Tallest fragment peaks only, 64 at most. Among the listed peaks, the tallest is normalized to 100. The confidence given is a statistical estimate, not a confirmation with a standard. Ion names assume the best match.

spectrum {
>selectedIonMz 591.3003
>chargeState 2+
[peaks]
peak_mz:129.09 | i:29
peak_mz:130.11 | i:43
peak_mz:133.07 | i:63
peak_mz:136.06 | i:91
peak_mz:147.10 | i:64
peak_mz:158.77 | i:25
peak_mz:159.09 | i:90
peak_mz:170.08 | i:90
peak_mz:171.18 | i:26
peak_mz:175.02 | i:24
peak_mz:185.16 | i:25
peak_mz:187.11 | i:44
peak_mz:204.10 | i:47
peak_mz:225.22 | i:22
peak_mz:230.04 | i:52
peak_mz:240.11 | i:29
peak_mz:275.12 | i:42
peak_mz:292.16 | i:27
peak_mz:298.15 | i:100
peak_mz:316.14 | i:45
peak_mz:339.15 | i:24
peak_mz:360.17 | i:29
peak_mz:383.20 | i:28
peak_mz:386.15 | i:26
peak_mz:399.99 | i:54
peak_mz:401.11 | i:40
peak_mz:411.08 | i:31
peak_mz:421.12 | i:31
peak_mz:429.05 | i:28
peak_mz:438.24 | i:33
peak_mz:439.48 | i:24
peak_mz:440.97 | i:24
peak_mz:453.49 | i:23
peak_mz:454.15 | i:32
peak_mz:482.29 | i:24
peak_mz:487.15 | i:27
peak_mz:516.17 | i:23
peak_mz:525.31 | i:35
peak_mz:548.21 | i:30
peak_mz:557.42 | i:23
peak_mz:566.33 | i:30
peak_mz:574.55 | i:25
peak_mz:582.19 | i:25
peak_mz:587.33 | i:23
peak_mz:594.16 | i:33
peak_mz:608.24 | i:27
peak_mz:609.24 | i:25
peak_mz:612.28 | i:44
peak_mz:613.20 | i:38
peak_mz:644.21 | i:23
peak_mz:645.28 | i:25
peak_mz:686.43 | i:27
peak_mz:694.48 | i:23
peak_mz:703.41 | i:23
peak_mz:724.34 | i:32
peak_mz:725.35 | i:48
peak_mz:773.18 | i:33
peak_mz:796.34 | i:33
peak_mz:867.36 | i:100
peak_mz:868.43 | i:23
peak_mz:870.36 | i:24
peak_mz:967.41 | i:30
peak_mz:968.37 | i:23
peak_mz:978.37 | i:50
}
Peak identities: 147.10 y1; 275.12 y2; 438.24 y3; 525.31 y4; 612.28 y5; 725.35 y6; 796.34 y7; 867.36 y8; 386.15 b3; 129.09 y1-18; 582.19 p-18^2+; 136.06 Y immonium; 868.43 y8 isotope
Peptide: WQAAISSYQK
ID confidence: 0.99
Mods: none | Formula: C54H80N14O16 | Mass error: -1.4 ppm | Matched intensity: 25% | Cleavages seen: 8 of 9 | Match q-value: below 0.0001 | Order not fixed by the main ion series: W1-Q2

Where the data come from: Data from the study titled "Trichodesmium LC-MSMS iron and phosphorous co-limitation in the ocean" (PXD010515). The sample originates from Trichodesmium erythraeum IMS101. Recorded for this sample: strain: IMS101. For digestion, trypsin was used. Note that the instrument was Orbitrap Fusion. Fragment masses are of low resolution, good to about 0.5 m/z.